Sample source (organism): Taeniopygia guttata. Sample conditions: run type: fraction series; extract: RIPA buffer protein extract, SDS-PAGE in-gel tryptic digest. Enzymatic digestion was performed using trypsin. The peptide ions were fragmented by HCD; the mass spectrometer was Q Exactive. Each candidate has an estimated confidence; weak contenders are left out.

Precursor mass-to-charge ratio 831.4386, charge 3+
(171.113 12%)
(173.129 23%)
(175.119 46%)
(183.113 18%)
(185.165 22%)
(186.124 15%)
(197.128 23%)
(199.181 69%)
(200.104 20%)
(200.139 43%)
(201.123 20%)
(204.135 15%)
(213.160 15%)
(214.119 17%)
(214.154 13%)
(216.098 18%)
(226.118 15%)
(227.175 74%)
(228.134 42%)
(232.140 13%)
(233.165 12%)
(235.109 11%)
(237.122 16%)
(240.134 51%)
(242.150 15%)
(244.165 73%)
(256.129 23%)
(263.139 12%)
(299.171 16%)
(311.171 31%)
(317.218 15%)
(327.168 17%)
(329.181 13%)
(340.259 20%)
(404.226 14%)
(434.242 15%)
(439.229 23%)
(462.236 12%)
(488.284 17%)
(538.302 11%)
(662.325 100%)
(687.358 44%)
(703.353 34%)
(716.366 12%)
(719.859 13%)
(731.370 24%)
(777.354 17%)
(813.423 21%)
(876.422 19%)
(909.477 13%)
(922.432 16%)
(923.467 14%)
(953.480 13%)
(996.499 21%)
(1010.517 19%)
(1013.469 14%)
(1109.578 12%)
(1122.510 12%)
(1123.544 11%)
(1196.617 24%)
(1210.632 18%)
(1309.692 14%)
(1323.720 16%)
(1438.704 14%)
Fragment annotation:
- y1, 175.119
- y2, 232.140
- y8, 909.477
- y9, 996.499
- y10, 1109.578
- y11, 1196.617
- y12, 1309.692
- b3, 256.129
- b4, 327.168
- y19-18^2+, 1010.517
- a3, 228.134
- a4, 299.171
Interpretation: [+42.0106]-GGVAQVSIQDSVISLSGPHC[+57.0215]IIGR
Estimated confidence: 30%
Alternatives: none